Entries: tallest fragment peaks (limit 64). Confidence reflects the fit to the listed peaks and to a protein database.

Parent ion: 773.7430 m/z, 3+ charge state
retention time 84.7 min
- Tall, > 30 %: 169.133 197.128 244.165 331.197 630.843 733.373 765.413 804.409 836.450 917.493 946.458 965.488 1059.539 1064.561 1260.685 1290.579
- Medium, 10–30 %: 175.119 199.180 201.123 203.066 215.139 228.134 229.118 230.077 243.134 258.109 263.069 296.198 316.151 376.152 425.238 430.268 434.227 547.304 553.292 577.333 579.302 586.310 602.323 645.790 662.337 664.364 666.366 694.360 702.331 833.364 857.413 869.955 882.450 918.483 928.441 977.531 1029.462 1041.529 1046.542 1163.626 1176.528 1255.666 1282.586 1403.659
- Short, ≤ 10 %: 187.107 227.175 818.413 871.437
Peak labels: y2 (244.17), y3 (331.20), y4 (430.27), y5 (577.33), y6 (664.36), y7 (765.41), y8 (836.45), y9 (965.49), y10 (1064.56), y11 (1163.63), y12 (1260.69), y12 2+ (630.84), b2 (227.18), b5 (602.32), b9 (946.46), b10 (1059.54), b12 (1255.67), y10-H2O (1046.54), b4-CH4SO (425.24), b9-CH4SO (882.45), b9-H2O (928.44), b10-H2O (1041.53), a2 (199.18), internal PV-CO (169.13), internal VS (187.11), internal PV (197.13), internal LS (201.12), internal ID (229.12), internal EAG (258.11), internal DM[Oxidation] (263.07), internal PVV (296.20), internal IDM[Oxidation] (376.15)
Best candidate: LIDM[Oxidation]LSEAGLPVVEATSFVSPK (prob. 99%)
Molecular formula: C104H171N23O34S | Error: -0.3 ppm | Matched intensity: 63% | Source protein: Hydroxymethylglutaryl-CoA lyase, mitochondrial (HMGCL, Q29448) | Position in protein: 59-80 | Taxon: Bos taurus | Measured neutral mass: 2318.207 Da | Residues whose order the peaks leave open: D3-L5, S6-G9, P21-K22

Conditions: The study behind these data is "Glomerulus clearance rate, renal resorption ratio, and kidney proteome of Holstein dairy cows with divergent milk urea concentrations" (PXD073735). Species of origin: Bos taurus. For digestion, trypsin was used. The instrument in this experiment was Q Exactive HF.